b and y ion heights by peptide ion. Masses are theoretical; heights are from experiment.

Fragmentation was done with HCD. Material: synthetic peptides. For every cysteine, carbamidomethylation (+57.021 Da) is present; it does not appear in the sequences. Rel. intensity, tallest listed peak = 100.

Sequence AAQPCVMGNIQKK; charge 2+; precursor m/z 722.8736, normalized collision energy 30
-----
• 143.081|14 = b2
• 147.113|6 = y1
• 271.140|13 = b3
• 275.208|2 = y2
• 403.266|3 = y3
• 516.350|2 = y4
• 539.281|6 = y9²⁺
• 587.807|100 = y10²⁺
• 627.292|2 = b6
• 651.836|7 = y11²⁺
• 687.415|15 = y6
• 818.455|25 = y7
• 917.524|12 = y8
• 1077.554|10 = y9
• 1174.607|90 = y10
-----

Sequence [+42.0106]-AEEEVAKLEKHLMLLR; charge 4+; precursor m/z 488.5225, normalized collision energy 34
-----
• 175.119|28 = y1
• 201.147|2 = y3²⁺
• 243.098|8 = b2
• 288.203|9 = y2
• 323.209|2 = y5²⁺
• 372.140|2 = b3
• 384.902|1 = y9³⁺
• 391.739|100 = y6²⁺
• 401.287|31 = y3
• 427.601|8 = y10³⁺
• 451.280|28 = y11³⁺
• 455.786|27 = y7²⁺
• 484.302|21 = y12³⁺
• 520.308|13 = y8²⁺
• 527.317|20 = y13³⁺
• 532.328|90 = y4
• 570.331|23 = y14³⁺
• 576.850|43 = y9²⁺
• 613.345|22 = y15³⁺
• 640.897|40 = y10²⁺
• 645.412|89 = y5
• 676.416|67 = y11²⁺
• 710.378|2 = b12²⁺
• 725.950|23 = y12²⁺
• 782.471|43 = y6
• 790.471|20 = y13²⁺
• 854.993|3 = y14²⁺
• 1039.608|12 = y8
• 1152.692|8 = y9
-----

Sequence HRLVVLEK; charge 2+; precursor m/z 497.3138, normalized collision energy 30
-----
• 147.113|84 = y1
• 253.664|8 = b4²⁺
• 276.155|41 = y2
• 294.167|11 = b2
• 303.198|30 = b5²⁺
• 359.740|40 = b6²⁺
• 389.239|26 = y3
• 407.251|4 = b3
• 424.261|48 = b7²⁺
• 428.784|2 = y7²⁺
• 488.308|34 = y4
• 506.320|29 = b4
• 587.376|2 = y5
• 605.388|84 = b5
• 700.460|8 = y6
• 718.472|91 = b6
• 847.515|100 = b7
• 856.561|3 = y7
-----